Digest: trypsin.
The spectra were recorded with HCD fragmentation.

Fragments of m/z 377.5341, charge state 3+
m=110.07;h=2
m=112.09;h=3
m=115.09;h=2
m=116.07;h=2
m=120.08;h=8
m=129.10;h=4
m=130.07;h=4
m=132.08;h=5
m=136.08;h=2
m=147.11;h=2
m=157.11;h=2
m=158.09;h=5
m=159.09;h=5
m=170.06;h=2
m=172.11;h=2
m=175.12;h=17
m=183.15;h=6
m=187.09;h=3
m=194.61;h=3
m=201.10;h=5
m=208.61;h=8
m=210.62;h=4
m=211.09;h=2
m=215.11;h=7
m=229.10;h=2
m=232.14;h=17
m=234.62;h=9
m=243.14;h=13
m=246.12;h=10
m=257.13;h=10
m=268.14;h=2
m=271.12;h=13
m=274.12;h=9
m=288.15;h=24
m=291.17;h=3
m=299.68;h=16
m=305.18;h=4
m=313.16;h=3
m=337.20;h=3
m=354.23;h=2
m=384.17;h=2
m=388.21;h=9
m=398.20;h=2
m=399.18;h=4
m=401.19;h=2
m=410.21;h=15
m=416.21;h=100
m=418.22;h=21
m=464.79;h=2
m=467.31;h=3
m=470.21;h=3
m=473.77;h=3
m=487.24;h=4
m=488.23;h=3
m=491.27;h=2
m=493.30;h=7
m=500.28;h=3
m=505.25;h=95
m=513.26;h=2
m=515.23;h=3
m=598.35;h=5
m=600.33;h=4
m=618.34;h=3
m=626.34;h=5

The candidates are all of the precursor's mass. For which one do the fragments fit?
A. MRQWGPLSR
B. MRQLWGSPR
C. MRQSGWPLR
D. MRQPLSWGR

Final answer: D, MRQPLSWGR. b and y ions matched to peaks: 5 for A, 5 for B, 5 for C and 12 for D.

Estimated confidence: firm, 99%
Fragment matches:
  416.21 b3
  505.25 y4
  288.15 b2
  418.22 y3
  232.14 y2
  175.12 y1
  271.12 b2-NH3
  246.12 internal SW-CO
  257.13 b4^2
  388.21 a3
  274.12 internal SW
  208.61 b3^2
  215.11 y2-NH3
  158.09 y1-NH3
  159.09 Imm-W
  598.35 a5
  626.34 b5
  201.10 y3-NH3^2
  399.18 b3-NH3
  600.33 y5-H2O
  487.24 y4-H2O
  618.34 y5
  488.23 y4-NH3
  500.28 y8^2
  112.09 Imm-R-NH3
  398.20 b3-H2O
  401.19 y3-NH3
  491.27 y8-H2O^2
  157.11 y1-H2O
  513.26 b4